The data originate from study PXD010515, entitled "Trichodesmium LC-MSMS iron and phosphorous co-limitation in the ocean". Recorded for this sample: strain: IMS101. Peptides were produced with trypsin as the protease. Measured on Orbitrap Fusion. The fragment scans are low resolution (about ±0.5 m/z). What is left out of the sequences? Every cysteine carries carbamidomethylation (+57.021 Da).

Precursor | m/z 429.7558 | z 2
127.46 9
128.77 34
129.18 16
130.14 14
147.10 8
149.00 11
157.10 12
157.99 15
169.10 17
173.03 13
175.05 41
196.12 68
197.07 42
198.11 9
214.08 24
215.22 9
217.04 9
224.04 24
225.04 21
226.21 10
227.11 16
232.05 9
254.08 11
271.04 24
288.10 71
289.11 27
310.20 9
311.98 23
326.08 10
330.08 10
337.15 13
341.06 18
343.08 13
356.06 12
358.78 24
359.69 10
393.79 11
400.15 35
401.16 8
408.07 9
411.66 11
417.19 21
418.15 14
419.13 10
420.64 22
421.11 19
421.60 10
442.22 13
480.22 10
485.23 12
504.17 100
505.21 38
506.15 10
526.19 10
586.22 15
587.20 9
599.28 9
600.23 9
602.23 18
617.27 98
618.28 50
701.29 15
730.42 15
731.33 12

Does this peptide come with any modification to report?
The answer is no.

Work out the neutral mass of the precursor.
(m/z − 1.00728) × 2 = 857.497 Da.

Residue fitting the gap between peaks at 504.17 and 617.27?
The separation is 113.10, consistent with leucine or isoleucine (L/I) at residue mass 113.08.

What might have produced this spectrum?
QLISEIR [very strong]

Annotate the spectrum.
504.17 y4, 617.27 y5, 288.10 y2, 618.28 y5+i, 175.05 y1, 505.21 y4+i, 400.15 y3-NH3, 214.08 a2, 224.04 b2-H2O, 420.64 prec-H2O²⁺, 417.19 y3, 157.99 y1-NH3, 730.42 y6, 442.22 b4, 337.15 b3-H2O, 600.23 y5-NH3, 599.28 y5-H2O, 401.16 y3-NH3+i